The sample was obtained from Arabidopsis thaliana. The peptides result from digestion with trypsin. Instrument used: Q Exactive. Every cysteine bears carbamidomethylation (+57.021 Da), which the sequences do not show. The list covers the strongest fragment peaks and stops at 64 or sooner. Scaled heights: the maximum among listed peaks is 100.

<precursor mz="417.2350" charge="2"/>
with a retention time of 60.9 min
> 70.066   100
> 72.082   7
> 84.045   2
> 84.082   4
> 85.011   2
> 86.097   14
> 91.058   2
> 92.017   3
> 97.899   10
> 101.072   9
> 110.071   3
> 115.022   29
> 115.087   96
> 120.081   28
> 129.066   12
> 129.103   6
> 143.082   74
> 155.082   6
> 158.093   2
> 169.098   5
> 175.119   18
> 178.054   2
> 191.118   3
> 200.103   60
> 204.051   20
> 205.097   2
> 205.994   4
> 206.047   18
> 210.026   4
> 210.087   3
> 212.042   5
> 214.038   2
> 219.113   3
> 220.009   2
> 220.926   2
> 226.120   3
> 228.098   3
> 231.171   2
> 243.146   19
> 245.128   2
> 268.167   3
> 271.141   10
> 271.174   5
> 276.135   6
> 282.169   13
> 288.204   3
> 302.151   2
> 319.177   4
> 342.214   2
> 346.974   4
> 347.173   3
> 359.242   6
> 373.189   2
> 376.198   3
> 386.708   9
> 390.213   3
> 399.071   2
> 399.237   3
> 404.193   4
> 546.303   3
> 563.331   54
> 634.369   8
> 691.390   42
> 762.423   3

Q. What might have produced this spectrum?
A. AAGAFGAIR
Assignment confidence: 0.99

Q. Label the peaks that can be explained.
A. 86.10 -> L/I immonium, 101.07 -> int AG-28, 115.09 -> a2, 120.08 -> F immonium, 129.07 -> int AG, 143.08 -> b2, 158.09 -> y1-17, 175.12 -> y1, 191.12 -> int AF-28, 200.10 -> b3, 205.10 -> int FG, 219.11 -> int AF, 243.15 -> a4, 271.14 -> b4, 271.17 -> y2-17, 276.14 -> int GAF, 282.17 -> y5(2+), 288.20 -> y2, 342.21 -> y3-17, 347.17 -> int AGAF, 359.24 -> y3, 399.24 -> y4-17, 546.30 -> y5-17, 563.33 -> y5, 634.37 -> y6, 691.39 -> y7, 762.42 -> y8

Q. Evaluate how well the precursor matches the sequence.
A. Computed m/z 417.2350, giving -0.1 ppm error.

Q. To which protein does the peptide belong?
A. At4g22010 (SKS4, O65449), residues 133 to 141 (shared; other genes: 1).

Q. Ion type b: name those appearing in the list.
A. b2, b3 and b4.